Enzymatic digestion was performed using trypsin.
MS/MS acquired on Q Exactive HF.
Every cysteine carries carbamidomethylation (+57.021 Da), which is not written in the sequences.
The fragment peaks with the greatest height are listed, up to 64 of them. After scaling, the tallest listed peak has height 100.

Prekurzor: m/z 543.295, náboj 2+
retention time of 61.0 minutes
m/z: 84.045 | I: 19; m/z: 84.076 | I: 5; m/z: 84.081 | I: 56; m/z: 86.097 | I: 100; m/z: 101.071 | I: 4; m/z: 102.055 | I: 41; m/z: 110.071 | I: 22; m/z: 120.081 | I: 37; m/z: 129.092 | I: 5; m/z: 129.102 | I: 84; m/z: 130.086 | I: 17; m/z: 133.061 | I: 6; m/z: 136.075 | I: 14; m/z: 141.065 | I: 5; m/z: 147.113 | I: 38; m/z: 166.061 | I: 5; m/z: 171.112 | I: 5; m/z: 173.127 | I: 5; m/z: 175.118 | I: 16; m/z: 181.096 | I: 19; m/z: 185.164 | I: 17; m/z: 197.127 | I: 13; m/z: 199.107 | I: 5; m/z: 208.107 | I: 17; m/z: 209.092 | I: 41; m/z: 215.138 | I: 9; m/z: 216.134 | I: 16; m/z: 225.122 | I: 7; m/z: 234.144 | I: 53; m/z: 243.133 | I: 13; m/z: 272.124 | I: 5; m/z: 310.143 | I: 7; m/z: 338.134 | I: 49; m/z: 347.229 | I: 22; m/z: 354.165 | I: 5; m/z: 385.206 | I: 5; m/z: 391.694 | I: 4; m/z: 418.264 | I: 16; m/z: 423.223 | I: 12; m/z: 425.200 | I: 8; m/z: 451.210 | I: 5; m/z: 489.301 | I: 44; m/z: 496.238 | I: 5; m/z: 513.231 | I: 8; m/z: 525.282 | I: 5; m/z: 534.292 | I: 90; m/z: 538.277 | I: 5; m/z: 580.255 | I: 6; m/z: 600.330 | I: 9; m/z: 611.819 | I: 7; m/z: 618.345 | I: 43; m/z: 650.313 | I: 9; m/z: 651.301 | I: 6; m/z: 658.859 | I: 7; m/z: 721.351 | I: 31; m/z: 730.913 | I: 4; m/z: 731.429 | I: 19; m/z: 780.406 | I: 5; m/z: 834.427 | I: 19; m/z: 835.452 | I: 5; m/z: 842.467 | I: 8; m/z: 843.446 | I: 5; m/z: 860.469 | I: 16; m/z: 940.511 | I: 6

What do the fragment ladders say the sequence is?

The precursor m/z of 543.295 at charge 2+ translates to a neutral mass of 1084.575 Da.

y ions, from the C-terminus, starting at water plus a proton (19.018):
y1 147.113: +128.095 = K
y2 234.144: +87.031 = S
y3 347.229: +113.085 = L/I
y4 418.264: +71.035 = A
y5 489.301: +71.037 = A
y6 618.345: +129.044 = E
y7 731.429: +113.084 = L/I
y8 860.469: +129.040 = E
Mass difference, last y ion to MH+: 225.11 = a mass that would fit P + Q

So far the sequence reads [gap 225.11]ELEAALSK, with masses in place of the unread parts. I and L are not distinguished.

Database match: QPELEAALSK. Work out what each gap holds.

Gap 225.11 -> QP (225.111)
Whole peptide: calculated 1084.576 Da, measured 1084.575.

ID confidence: almost certain, 99%
Explained peaks: 147.113 is y1; 234.144 is y2; 347.229 is y3; 418.264 is y4; 489.301 is y5; 618.345 is y6; 731.429 is y7; 860.469 is y8; 129.102 is y1-H2O; 130.086 is y1-NH3; 216.134 is y2-H2O; 600.330 is y6-H2O; 842.467 is y8-H2O; 843.446 is y8-NH3; 208.107 is b2-H2O; 209.092 is b2-NH3; 338.134 is b3-NH3; 580.255 is b5-NH3; 650.313 is b6-H2O; 651.301 is b6-NH3; 721.351 is b7-H2O; 834.427 is b8-H2O; 101.071 is a1; 534.292 is precursor-H2O^2; 215.138 is EL-CO internal; 225.122 is EL-H2O internal; 243.133 is EL internal; 272.124 is EAA internal; 385.206 is LEAA internal; 84.045 is imm. E-H2O; 84.081 is imm. K-NH3; 86.097 is imm. L/I; 102.055 is imm. E